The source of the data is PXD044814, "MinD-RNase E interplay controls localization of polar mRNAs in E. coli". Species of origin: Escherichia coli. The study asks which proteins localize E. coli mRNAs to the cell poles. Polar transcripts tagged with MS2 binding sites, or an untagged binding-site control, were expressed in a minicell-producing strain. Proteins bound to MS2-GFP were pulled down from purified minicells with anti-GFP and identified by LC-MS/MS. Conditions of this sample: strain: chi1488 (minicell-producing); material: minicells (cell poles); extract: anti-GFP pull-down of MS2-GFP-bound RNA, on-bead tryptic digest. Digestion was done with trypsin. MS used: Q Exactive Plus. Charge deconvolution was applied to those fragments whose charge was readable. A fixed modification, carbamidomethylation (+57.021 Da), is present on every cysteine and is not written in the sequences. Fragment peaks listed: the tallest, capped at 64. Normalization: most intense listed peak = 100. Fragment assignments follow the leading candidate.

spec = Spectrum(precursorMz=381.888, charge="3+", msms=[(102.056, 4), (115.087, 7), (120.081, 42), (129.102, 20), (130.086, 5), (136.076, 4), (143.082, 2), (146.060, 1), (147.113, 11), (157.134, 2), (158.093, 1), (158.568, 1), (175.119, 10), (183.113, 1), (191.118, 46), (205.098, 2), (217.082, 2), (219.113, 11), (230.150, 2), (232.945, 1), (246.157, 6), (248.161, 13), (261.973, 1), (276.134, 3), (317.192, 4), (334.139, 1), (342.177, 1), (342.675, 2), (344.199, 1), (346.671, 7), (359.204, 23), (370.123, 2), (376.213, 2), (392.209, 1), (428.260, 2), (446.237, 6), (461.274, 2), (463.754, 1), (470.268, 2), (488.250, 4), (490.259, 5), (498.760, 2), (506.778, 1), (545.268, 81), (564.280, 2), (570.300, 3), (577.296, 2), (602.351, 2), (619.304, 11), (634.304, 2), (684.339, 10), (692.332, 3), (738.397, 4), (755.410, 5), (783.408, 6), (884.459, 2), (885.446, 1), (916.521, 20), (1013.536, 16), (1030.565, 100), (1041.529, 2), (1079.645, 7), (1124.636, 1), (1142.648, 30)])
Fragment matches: 102.056 immonium E, 129.102 y(1)-H2O, 130.086 y(1)-NH3, 147.113 y(1), 230.150 y(2)-H2O, 248.161 y(2), 376.213 precursor-NH3+++, 461.274 y(4), 506.778 y(9)-H2O++, 570.300 b(5), 916.521 y(8), 1013.536 y(9)-NH3, 1030.565 y(9)
Ranked matches:
1. INGREINVTK, probability 99%
Backbone bonds with an ion: 6 of 9
Species: Escherichia coli
Precursor neutral mass: 1142.642 Da
Order not shown by the fragments: G3-E5, N7-V8